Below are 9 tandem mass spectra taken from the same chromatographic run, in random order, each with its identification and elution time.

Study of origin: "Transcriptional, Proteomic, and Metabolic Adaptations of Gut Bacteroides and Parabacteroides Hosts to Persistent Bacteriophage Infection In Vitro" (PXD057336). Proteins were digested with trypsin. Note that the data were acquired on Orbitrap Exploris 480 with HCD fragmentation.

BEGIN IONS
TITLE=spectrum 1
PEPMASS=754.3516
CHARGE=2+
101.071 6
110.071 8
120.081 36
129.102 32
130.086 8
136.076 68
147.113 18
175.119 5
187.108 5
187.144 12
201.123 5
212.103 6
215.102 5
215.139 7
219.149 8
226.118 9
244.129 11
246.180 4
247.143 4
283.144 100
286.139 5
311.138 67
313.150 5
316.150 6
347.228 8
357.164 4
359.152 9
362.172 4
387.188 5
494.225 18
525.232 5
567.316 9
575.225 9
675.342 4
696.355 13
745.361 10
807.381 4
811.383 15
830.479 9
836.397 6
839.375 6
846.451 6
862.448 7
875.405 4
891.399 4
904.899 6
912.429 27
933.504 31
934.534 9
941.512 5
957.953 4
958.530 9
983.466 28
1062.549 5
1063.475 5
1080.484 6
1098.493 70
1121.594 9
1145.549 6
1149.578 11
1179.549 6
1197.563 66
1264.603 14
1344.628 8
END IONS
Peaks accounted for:
  120.081 F immonium
  129.102 y1-H2O
  130.086 y1-NH3
  136.076 Y immonium
  147.113 y1
  187.108 internal-VD-CO
  201.123 internal-TV
  215.102 internal-VD
  219.149 internal-FV-CO
  246.180 y2
  247.143 internal-FV
  283.144 a2
  286.139 internal-VDA
  311.138 b2
  347.228 y3
  362.172 internal-FVD
  387.188 internal-VDAT
  525.232 b4
  567.316 y5
  696.355 y6
  811.383 y7
  912.429 y8
  983.466 y9
  1080.484 y10-H2O
  1098.493 y10
  1179.549 y11-H2O
  1197.563 y11
  1344.628 y12
Plausible peptides:
1. YFVDATDEGYTVK: 99%
tR = 71.2 min

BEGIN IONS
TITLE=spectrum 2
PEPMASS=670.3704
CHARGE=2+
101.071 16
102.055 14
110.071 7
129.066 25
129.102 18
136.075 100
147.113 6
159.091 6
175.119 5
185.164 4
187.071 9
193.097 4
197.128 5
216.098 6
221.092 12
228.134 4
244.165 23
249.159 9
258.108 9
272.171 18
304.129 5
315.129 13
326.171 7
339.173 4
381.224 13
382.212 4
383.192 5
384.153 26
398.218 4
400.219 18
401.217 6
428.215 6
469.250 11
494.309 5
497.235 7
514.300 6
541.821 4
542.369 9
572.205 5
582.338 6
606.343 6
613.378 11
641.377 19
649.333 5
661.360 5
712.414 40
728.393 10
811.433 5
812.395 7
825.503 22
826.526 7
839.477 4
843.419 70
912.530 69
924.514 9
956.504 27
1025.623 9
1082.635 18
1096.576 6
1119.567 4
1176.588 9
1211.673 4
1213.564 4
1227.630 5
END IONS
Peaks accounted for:
  101.071 a2
  102.055 E immonium
  110.071 H immonium
  129.066 b2
  129.102 y1-H2O
  147.113 y1
  244.165 y2
  258.108 b3
  315.129 b4
  381.224 y3
  398.218 internal-FLH
  400.219 a5
  428.215 b5
  494.309 y4
  497.235 b6-H2O
  541.821 y10++
  606.343 y11++
  641.377 y5
  661.360 p-H2O++
  712.414 y6
  825.503 y7
  912.530 y8
  1025.623 y9
  1082.635 y10
  1096.576 b11
  1211.673 y11
Plausible peptides:
1. GAEGLSIAFLHPK: 99%
Probable co-eluting peptide: YGYIDDVIEPR (2+), giving y1 175.119, b2 221.092, y2 272.171, b3 384.153, y3 401.217, y4 514.300, y6 728.393, y7 843.419, y8 956.504, y9 1119.567, y10 1176.588
tR = 70.8 min

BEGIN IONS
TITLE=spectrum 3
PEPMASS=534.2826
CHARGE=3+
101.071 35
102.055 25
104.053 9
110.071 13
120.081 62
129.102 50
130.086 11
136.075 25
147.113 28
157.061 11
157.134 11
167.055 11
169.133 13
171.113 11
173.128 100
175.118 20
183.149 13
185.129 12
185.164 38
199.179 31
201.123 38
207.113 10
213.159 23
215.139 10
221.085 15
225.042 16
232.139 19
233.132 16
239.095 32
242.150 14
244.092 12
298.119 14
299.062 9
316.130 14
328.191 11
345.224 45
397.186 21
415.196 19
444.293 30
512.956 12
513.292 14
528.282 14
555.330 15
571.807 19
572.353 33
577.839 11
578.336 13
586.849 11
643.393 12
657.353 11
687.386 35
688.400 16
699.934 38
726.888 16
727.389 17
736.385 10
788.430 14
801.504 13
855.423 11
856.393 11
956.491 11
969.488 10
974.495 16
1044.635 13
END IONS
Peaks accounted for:
  101.071 Q immonium
  102.055 a1
  175.118 y1
  232.139 y2
  298.119 b2-H2O
  316.130 b2
  345.224 y3
  397.186 b3-H2O
  415.196 b3
  444.293 y4
  528.282 b4
  555.330 y5-NH3
  572.353 y5
  687.386 y6
  727.389 y13-H2O++
  736.385 y13++
  788.430 y7
  956.491 y9-H2O
  974.495 y9
Plausible peptides:
1. EWVIVDATDQVLGR: 99%
tR = 102.8 min

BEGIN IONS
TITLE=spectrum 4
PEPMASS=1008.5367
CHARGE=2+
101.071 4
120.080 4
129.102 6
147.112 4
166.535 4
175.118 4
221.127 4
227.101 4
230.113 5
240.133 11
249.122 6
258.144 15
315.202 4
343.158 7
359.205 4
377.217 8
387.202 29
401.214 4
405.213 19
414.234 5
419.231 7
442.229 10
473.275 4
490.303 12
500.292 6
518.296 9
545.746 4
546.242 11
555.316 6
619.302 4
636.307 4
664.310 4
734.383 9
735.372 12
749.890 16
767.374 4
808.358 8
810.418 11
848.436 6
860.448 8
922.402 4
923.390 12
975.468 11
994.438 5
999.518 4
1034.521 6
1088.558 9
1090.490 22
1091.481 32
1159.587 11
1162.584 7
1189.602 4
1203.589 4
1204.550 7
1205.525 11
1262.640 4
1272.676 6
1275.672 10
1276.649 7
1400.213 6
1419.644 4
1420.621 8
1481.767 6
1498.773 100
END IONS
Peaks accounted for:
  101.071 Q immonium
  120.080 F immonium
  129.102 a2
  147.112 y1
  221.127 internal-TF-CO
  227.101 internal-PE
  230.113 internal-TQ
  240.133 b3-H2O
  249.122 internal-TF
  258.144 b3
  377.217 a4
  387.202 b4-H2O
  405.213 b4
  490.303 a5
  500.292 b5-H2O
  518.296 b5
  619.302 y5
  749.890 y13++
  860.448 y7
  975.468 y8
  999.518 p-H2O++
  1088.558 y9
  1159.587 y10
  1272.676 y11
  1498.773 y13
Plausible peptides:
1. GVTFIPELAIDQLNETQK: 99%
Probable co-eluting peptide: VADGVISTSEMIGQTLGSANPANGDDAFQR (3+), giving y1 175.118, b4 343.158, b5 442.229, b6 555.316, y5 636.307, y7 808.358, y8 922.402, y10 1090.490, b12 1203.589
tR = 105.0 min

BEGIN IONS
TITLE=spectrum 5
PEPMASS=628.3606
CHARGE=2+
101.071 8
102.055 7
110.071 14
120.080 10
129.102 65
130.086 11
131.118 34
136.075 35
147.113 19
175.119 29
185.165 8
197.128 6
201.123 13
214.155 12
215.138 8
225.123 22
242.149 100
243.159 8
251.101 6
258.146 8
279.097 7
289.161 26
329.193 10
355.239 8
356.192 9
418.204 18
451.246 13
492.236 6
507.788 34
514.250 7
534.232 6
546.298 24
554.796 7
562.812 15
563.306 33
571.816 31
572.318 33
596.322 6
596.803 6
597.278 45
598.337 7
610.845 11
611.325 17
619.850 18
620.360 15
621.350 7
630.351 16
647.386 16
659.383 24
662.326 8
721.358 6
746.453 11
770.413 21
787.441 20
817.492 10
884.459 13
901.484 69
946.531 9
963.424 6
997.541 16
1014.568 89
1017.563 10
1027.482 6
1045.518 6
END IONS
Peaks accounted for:
  101.071 Q immonium
  102.055 E immonium
  175.119 y1
  214.155 a2
  225.123 b2-NH3
  242.149 b2
  258.146 internal-KE
  289.161 y2
  356.192 internal-QIN
  418.204 y3
  451.246 y7++
  507.788 y8++
  546.298 y4
  562.812 y9-H2O++
  563.306 y9-NH3++
  571.816 y9++
  572.318 y9++ isotope
  619.850 p-NH3++
  659.383 y5
  770.413 y6-NH3
  787.441 y6
  884.459 y7-NH3
  901.484 y7
  997.541 y8-NH3
  1014.568 y8
Plausible peptides:
1. IQINQLKENR: 99%
tR = 42.4 min

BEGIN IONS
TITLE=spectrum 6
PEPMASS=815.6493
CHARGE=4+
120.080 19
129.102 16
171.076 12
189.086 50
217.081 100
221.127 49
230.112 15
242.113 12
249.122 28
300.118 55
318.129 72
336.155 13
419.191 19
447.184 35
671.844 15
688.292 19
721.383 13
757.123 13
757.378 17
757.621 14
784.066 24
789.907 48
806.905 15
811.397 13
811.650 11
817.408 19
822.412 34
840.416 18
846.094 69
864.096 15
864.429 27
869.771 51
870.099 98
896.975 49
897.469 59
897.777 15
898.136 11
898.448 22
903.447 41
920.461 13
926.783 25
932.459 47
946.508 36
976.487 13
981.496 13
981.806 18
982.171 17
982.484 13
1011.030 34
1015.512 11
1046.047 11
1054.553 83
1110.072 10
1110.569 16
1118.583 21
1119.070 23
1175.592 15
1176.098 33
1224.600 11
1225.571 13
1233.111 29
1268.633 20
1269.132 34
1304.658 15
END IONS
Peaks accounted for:
  120.080 F immonium
  129.102 y1-H2O
  189.086 a2
  217.081 b2
  221.127 internal-TF-CO
  249.122 internal-TF
  300.118 b3-H2O
  318.129 b3
  336.155 internal-TFS
  447.184 b4-H2O
  671.844 y12++
  721.383 y13++
  784.066 y21+++
  789.907 y14++
  811.397 p-NH3++++
  811.650 p-NH3++++ isotope
  822.412 y22+++
  846.094 y23+++
  869.771 y24+++
  870.099 y24+++ isotope
  896.975 y16++
  897.469 y16++ isotope
  898.448 y8-NH3
  903.447 y25+++
  932.459 y26+++
  946.508 y17++
  981.496 y27+++
  1011.030 y18++
  1046.047 y19-NH3++
  1054.553 y19++
  1110.072 y20-NH3++
  1110.569 y20-NH3++ isotope
  1118.583 y20++
  1175.592 y21++
  1176.098 y21++ isotope
  1224.600 y22-NH3++
  1233.111 y22++
  1268.633 y23++
  1269.132 y23++ isotope
Plausible peptides:
1. SETFSTAADNQSEVTIHVLQGERPMAAQNK: 99%
tR = 115.9 min

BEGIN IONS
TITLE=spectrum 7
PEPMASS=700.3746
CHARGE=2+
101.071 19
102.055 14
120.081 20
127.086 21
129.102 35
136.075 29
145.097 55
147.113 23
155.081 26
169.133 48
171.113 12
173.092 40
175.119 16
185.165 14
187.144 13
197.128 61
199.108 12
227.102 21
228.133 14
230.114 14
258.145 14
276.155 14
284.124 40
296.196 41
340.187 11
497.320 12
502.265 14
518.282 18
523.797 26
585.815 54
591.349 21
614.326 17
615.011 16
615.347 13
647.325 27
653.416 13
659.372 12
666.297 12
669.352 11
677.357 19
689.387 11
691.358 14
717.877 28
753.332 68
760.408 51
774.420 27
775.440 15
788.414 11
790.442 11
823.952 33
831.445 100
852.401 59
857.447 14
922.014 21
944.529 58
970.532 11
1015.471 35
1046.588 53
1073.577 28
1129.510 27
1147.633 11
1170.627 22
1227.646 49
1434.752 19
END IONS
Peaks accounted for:
  102.055 E immonium
  129.102 y1-H2O
  145.097 a2
  147.113 y1
  155.081 b2-H2O
  173.092 b2
  230.114 b3
  258.145 y2-H2O
  276.155 y2
  284.124 internal-GPE
  340.187 internal-PEL
  518.282 y4
  585.815 y10++
  614.326 y11++
  647.325 y5
  691.358 p-H2O++
  760.408 y6
  831.445 y7
  944.529 y8
  1073.577 y9
  1170.627 y10
  1227.646 y11
Plausible peptides:
1. TAGPELALELEEK: 90%
Probable co-eluting peptide: VGLNYVSC(cam)SPFR (2+), giving y1 175.119, y6 753.332, y7 852.401, y8 1015.471, y9 1129.510
tR = 74.3 min

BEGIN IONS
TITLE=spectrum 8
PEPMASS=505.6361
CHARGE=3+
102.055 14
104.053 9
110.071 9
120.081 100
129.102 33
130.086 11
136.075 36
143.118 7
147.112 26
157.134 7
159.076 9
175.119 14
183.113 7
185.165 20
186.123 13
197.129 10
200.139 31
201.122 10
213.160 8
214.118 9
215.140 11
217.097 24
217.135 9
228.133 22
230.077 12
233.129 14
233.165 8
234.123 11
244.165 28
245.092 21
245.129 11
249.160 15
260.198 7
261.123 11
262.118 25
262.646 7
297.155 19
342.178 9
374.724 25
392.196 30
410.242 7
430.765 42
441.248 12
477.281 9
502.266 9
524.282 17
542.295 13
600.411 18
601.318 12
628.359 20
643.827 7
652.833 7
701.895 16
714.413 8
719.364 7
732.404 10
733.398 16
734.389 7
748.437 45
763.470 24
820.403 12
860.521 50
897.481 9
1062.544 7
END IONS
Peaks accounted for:
  129.102 y1-H2O
  130.086 y1-NH3
  136.075 Y immonium
  147.112 y1
  200.139 a2
  228.133 b2
  244.165 y4++
  260.198 y2
  342.178 b3
  430.765 y7++
  441.248 b4
  502.266 internal-PYIQ
  524.282 b5-H2O
  542.295 b5
  600.411 y5
  714.413 internal-PYIQVI
  763.470 y6
  860.521 y7
  897.481 b8-H2O
Plausible peptides:
1. NINVTIPYIQVIK: 99%
tR = 98.9 min

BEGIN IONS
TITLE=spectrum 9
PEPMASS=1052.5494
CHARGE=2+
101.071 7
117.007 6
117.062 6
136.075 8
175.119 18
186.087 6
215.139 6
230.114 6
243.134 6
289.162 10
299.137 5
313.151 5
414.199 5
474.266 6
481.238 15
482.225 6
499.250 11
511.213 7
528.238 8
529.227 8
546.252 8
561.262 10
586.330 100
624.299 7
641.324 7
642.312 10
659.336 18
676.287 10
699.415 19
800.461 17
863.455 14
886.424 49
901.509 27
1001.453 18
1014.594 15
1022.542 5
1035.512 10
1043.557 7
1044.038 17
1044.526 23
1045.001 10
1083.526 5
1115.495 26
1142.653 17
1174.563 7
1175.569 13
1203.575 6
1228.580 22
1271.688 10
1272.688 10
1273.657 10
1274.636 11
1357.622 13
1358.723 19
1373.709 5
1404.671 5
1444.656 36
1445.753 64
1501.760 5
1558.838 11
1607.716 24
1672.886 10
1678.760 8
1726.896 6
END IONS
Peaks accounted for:
  101.071 Q immonium
  175.119 y1
  215.139 internal-LT
  230.114 b3
  289.162 y2
  313.151 b4-H2O
  414.199 b5-H2O
  528.238 b6-H2O
  529.227 b6-NH3
  546.252 b6
  586.330 y5
  641.324 b7-H2O
  642.312 b7-NH3
  659.336 b7
  699.415 y6
  800.461 y7
  901.509 y8
  1014.594 y9
  1044.038 p-NH3++
  1142.653 y10
  1203.575 b12
  1271.688 y11
  1272.688 y11 isotope
  1358.723 y12
  1445.753 y13
  1558.838 y14
  1672.886 y15
Plausible peptides:
1. TGATTNISSEQLTTLPSINR: 99%
Probable co-eluting peptide: ELANAYSELNDPLDQEER (2+), giving b2 243.134, b5 499.250, y4 561.262, y5 676.287, y7 886.424, y8 1001.453, y9 1115.495, y10 1228.580, y11 1357.622, y12 1444.656, y13 1607.716, y14 1678.760
tR = 74.9 min